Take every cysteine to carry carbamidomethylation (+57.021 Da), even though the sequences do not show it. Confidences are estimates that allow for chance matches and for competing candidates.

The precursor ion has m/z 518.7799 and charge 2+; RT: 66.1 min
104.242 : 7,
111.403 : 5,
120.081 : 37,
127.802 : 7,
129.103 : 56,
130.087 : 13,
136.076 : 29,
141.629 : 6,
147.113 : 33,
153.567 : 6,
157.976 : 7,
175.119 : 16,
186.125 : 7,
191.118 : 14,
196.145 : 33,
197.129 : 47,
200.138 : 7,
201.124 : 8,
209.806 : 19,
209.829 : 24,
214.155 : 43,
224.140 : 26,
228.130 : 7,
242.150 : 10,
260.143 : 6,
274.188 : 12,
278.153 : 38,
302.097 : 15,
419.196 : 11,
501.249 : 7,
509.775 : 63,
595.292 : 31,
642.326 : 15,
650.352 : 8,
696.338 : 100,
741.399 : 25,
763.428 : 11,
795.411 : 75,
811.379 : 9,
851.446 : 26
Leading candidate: QLVTSMVMK, very strong, 99%
Molecular formula: C44H81N11O13S2
Cleavages seen: 5 of 8
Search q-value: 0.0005
Protein: Endolytic murein transglycosylase (mltG, A0A3Q8C9C6)
Residues: 216-224
Neutral mass: 1035.545 Da
Peak labels: 147.113 (y1), 278.153 (y2), 595.292 (y5), 696.338 (y6), 795.411 (y7), 242.150 (b2), 129.103 (y1-H2O), 130.087 (y1-NH3), 260.143 (y2-H2O), 224.140 (b2-H2O), 642.326 (b6-H2O), 741.399 (b7-H2O), 214.155 (a2), 509.775 (p-H2O^2+), 201.124 (int VT), 419.196 (int VTSM)

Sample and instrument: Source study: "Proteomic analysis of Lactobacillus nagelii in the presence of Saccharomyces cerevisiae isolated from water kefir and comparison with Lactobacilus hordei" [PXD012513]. Proteolysis: trypsin. Instrument: Q Exactive HF, HCD.